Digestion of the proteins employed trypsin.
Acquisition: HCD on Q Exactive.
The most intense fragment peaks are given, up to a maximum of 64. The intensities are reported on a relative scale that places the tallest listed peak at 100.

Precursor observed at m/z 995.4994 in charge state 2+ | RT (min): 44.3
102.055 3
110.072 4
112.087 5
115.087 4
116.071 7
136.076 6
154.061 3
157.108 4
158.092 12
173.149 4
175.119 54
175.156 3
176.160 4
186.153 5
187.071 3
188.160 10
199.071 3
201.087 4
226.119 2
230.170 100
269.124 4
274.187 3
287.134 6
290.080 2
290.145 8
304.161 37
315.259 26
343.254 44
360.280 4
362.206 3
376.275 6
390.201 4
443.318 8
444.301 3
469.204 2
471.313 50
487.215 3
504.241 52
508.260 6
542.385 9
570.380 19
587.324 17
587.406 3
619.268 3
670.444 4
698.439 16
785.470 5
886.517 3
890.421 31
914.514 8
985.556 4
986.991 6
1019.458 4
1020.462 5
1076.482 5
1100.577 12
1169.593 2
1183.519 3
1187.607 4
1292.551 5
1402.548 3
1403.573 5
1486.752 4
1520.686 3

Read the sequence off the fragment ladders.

The precursor, m/z 995.4994 with charge state 2+, has neutral mass 1988.984 Da.

The y ladder begins at 19.018 (water plus a proton) and is read from the C-terminus:
y1 175.119: +156.101 = R
y2 304.161: +129.042 = E
y4 504.241: +200.080 = a mass that would fit A + E
y5 619.268: +115.027 = D
y? 890.421: +271.153 = a stretch that the mass alone does not identify
y? 1076.482: +186.061 = a mass that would fit W, or A + D, or E + G
y? 1292.551: +216.069 = a mass that would fit D + T, or E + S
Remaining mass between the last y ion and MH+: 697.44 = a stretch that the mass alone does not identify

b ladder as read from the N-terminus, with a proton (1.007) as the base:
b1 343.254: +342.247 = L/I with the terminal +229.16
b2 471.313: +128.059 = Q
b3 570.380: +99.067 = V
b4 698.439: +128.059 = Q
b5 785.470: +87.031 = S
b6 914.514: +129.044 = E
b7 985.556: +71.042 = A
b8 1100.577: +115.021 = D
b9 1187.607: +87.030 = S
b? 1486.752: +299.145 = a mass that would fit L/I + W

From b 1187.607, y 619.268 and the neutral mass: 184.12 = a mass that would fit A + L/I

Partial sequence: [+229.1629]-LQVQSEADS[184.12]D[200.080]ER. Mass does not tell L from I, so L stands for either.

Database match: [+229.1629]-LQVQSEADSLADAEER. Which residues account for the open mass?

- LA: calculated 184.121, observed 184.12
- AE: calculated 200.080, observed 200.080
The peptide's calculated mass is 1988.985 Da.

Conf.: confident
Assigned peaks:
| m/z | ion |
|---|---|
| 175.119 | y1 |
| 304.161 | y2 |
| 504.241 | y4 |
| 619.268 | y5 |
| 890.421 | y8 |
| 1076.482 | y10 |
| 1292.551 | y12 |
| 343.254 | b1 |
| 471.313 | b2 |
| 570.380 | b3 |
| 698.439 | b4 |
| 785.470 | b5 |
| 914.514 | b6 |
| 985.556 | b7 |
| 1100.577 | b8 |
| 1187.607 | b9 |
| 1486.752 | b12 |
| 157.108 | y1-H2O |
| 158.092 | y1-NH3 |
| 287.134 | y2-NH3 |
| 487.215 | y4-NH3 |
| 1169.593 | b9-H2O |
| 315.259 | a1 |
| 443.318 | a2 |
| 542.385 | a3 |
| 670.444 | a4 |
| 886.517 | a6 |
| 986.991 | precursor-NH3++ |
| 187.071 | internal AD |
| 201.087 | internal EA |
| 102.055 | imm(E) |
| 112.087 | imm(R-NH3) |
| 230.170 | intact tag |